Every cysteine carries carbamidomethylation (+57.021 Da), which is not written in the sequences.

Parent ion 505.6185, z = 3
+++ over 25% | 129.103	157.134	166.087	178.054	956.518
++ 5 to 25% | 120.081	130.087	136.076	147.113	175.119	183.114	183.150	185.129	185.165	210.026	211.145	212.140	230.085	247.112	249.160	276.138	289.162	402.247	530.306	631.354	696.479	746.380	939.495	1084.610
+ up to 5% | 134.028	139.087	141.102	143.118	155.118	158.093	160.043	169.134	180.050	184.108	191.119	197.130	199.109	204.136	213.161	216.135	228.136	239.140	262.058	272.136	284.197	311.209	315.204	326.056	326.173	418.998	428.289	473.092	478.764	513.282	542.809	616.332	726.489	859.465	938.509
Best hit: ALVM(+15.99)KPIDTQLNR, 0.99
Modifications: oxidation on M4; Molecular formula: C65H115N19O20S; Calculated monoisotopic mass: 1513.8286 Da; Mass error: +3.3 ppm; Matched intensity: 39%; Bond coverage: 11 of 12; Precursor neutral mass: 1513.834 Da; Residues whose order the peaks leave open: A1-L2
Ion assignments:
956.52 y8
157.13 a2
631.35 y5
185.13 b2
402.25 y3
175.12 y1
746.38 y6
530.31 y4
1084.61 y9
939.50 y8-NH3
289.16 y2
859.47 y7
542.81 y9^2
938.51 y8-H2O
272.14 y2-NH3
478.76 y8^2
513.28 y4-NH3
326.17 internal-PID
284.20 b3
616.33 y10^2
158.09 y1-NH3

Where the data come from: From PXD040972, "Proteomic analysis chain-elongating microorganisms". The sample: organism: Clostridium kluyveri-dominated enrichment culture; material: cell pellet; medium: mineral medium. Protease: trypsin. MS/MS on Q Exactive, fragmentation by HCD.